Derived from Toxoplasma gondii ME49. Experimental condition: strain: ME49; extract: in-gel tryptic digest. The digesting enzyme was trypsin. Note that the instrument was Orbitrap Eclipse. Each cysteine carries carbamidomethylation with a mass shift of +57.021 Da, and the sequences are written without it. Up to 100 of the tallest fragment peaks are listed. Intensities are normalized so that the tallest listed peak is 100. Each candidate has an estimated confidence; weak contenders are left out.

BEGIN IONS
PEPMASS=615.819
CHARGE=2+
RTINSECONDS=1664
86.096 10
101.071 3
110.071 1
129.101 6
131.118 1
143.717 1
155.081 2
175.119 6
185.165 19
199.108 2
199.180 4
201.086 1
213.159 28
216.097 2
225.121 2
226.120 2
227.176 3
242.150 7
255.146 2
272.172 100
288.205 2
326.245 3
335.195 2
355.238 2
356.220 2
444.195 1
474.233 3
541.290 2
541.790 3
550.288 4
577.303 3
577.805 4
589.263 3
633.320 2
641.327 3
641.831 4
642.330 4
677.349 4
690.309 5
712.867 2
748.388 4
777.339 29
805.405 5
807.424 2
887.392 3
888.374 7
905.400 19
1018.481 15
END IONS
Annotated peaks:
175.119,y1 +R
272.172,y2 +P
474.233,y4 +SD
589.263,y5 +D
690.309,y6 +T
777.339,y7 +S
905.400,y8 +Q
1018.481,y9 +I
213.159,b2 +VL
326.245,b3 +I
255.146,y2-NH3
887.392,y8-H2O
888.374,y8-NH3
444.195,y8-H2O++
185.165,a2
199.180,int. LI-CO
216.097,int. QS
227.176,int. LI
242.150,int. IQ
86.096,immonium L/I
101.071,immonium Q
What it could be:
#1 VLIQSTDSDPR (prob. 0.99)
Mods: none | Chemical formula: C51H87N15O20 | Calculated mass: 1229.6252 Da | Cleavages seen: 8 of 10 | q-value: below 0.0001 | Protein match: Myosin head (Motor domain) domain-containing protein (TGME49_291020, S8F3J9) | Residues: 443-453 | Precursor neutral mass: 1229.623 Da | Order not fixed by the main ion series: V1-L2, S8-D9
Likely also present: KIERPEQEAAEAATQGPTSQTSK [z=4] - y3 335.195, y5 550.288, y7 748.388, y8 805.405